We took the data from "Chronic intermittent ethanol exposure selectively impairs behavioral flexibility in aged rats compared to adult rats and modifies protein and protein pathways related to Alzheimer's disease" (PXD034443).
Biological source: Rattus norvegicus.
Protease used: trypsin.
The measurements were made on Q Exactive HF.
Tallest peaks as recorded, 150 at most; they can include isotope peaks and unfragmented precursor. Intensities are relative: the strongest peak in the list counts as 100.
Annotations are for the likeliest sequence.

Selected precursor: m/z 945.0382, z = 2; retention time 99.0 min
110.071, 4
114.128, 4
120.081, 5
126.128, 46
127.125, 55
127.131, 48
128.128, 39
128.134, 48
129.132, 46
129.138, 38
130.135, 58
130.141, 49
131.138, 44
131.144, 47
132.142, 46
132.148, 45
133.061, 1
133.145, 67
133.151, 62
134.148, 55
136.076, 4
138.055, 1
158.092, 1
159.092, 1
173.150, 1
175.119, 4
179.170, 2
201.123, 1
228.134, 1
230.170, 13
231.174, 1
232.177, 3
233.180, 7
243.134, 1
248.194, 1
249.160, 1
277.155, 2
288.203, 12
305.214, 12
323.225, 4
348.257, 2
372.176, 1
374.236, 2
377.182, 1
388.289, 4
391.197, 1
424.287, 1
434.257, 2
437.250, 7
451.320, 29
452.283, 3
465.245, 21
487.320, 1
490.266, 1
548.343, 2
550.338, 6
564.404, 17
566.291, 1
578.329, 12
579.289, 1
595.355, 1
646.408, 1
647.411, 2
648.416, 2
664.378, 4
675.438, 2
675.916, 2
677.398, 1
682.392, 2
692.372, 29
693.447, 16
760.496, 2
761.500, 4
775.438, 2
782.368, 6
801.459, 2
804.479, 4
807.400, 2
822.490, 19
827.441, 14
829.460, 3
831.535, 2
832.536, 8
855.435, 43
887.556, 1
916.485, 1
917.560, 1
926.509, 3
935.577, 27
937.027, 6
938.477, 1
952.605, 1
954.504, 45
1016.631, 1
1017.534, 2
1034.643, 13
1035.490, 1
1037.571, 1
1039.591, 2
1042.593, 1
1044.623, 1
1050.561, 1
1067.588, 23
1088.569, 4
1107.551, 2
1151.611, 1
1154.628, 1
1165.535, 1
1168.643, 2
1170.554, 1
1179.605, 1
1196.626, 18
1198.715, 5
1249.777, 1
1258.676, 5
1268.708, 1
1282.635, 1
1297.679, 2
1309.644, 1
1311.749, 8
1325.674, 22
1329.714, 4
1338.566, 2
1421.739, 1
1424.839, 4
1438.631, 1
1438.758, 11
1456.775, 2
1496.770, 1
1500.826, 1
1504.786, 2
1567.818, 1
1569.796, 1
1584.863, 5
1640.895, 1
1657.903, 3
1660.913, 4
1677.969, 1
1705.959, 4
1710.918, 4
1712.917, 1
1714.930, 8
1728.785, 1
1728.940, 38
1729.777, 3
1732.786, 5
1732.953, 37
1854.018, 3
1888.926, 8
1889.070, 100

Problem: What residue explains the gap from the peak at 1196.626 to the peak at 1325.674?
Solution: Between the peaks lies a gap of 129.048, matching glutamate (E), for which the residue mass is 129.043.

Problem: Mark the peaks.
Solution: y1 451.320; y2 564.404; y3 693.447; y4 822.490; y5 935.577; y6 1034.643; y8 1311.749; y9 1424.839; b1 465.245; b2 578.329; b3 692.372; b4 855.435; b5 954.504; b6 1067.588; b7 1196.626; b8 1325.674; b9 1438.758; y3-18 675.438; y4-18 804.479; y5-18 917.560; y6-18 1016.631; b6-17 1050.561; b7-17 1179.605; b9-17 1421.739; a1 437.250; a2 550.338; a3 664.378; a4 827.441; a5 926.509; a6 1039.591; a7 1168.643; a8 1297.679; parent 1889.070; internal-LN 228.134; internal-LE 243.134; internal-LEE 372.176; internal-NYV 377.182; internal-LNY 391.197; internal-LNYV 490.266; Y immonium 136.076; cleaved tag 305.214; reporter 126.128; reporter 127.125; reporter 127.131; reporter 128.128; reporter 128.134; reporter 129.132; reporter 129.138; reporter 130.135; reporter 130.141; reporter 131.138; reporter 131.144; reporter 132.142; reporter 132.148; reporter 133.145; reporter 133.151; reporter 134.148

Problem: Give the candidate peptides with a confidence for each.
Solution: {"(tmtpro)-C(cam)LNYVLEELK(tmtpro)": "almost certain"}

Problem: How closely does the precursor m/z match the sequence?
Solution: The error is -0.4 ppm, given a calculated m/z of 945.0385.

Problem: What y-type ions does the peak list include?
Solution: y1, y2, y3, y4, y5, y6, y8 and y9.

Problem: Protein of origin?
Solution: Proline dehydrogenase (Prodh, F1MAR6), residues 503 to 512.